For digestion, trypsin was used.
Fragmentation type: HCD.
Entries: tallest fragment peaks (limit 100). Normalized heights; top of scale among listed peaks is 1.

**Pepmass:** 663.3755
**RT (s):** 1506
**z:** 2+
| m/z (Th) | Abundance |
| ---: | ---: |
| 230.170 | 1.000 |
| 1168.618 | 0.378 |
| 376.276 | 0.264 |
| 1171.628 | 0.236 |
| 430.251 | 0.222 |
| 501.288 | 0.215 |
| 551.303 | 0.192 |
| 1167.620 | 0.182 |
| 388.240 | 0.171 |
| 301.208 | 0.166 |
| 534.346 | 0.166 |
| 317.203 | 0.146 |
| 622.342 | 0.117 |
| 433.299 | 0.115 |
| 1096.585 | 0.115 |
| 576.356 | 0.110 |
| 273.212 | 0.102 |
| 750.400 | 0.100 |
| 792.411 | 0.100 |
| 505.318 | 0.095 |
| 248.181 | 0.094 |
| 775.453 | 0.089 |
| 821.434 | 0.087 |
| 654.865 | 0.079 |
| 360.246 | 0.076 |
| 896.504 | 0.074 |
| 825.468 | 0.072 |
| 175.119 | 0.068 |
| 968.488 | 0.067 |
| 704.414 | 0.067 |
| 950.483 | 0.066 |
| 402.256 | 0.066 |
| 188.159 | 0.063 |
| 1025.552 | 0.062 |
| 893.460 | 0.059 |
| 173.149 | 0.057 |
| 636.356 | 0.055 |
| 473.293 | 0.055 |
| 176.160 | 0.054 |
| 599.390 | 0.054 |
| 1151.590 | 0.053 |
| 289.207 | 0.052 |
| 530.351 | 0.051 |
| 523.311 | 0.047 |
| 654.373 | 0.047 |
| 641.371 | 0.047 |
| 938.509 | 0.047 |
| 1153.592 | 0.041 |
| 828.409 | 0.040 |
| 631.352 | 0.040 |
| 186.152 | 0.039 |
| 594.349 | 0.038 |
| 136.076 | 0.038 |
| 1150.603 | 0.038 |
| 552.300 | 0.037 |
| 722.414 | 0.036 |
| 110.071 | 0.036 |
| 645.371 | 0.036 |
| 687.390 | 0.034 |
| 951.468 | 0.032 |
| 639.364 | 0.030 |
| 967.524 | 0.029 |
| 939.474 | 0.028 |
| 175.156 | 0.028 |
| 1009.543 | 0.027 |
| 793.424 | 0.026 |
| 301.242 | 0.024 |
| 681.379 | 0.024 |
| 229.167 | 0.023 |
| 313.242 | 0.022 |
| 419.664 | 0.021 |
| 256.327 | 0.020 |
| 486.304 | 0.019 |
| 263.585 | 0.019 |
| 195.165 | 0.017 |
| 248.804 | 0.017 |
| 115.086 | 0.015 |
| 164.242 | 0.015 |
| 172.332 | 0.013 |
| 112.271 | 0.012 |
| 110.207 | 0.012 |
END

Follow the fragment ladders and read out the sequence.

Precursor: m/z 663.3755; charge: 2+; neutral mass: 1324.736 Da.

Beginning at water plus a proton (19.018), read the y ions from the C-terminus:
y1 376.276: +357.258 = K(+229.16)
y2 505.318: +129.042 = E
y3 576.356: +71.038 = A
y4 704.414: +128.058 = Q
y5 775.453: +71.039 = A
y6 938.509: +163.056 = Y
From the final y ion to the whole peptide (MH+): 387.23 = possibly A + S, or G + T, after taking off the terminal +229.16

b series, reading in from the N-terminus, initial value a proton (1.007):
b1 317.203: +316.196 = S with the terminal +229.16
b2 388.240: +71.037 = A
b3 551.303: +163.063 = Y
b4 622.342: +71.039 = A
b5 750.400: +128.058 = Q
b6 821.434: +71.034 = A
b7 950.483: +129.049 = E
MH+ less water exceeds the last b ion by 357.25, corresponding to K(+229.16)

The peptide assignment is (+229.16)-SAYAQAEK(+229.16), for which the calculated mass is 1324.739 Da.

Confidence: 99%
Assigned peaks:
* 230.170 = intact tag
* 376.276 = y1+
* 551.303 = b3+
* 388.240 = b2+
* 317.203 = b1+
* 622.342 = b4+
* 576.356 = y3+
* 750.400 = b5+
* 505.318 = y2+
* 775.453 = y5+
* 821.434 = b6+
* 654.865 = p-NH3++
* 360.246 = a2+
* 704.414 = y4+
* 950.483 = b7+
* 289.207 = a1+
* 523.311 = a3+
* 654.373 = p-H2O++
* 938.509 = y6+
* 594.349 = a4+
* 136.076 = imm. Y
* 687.390 = y4-NH3+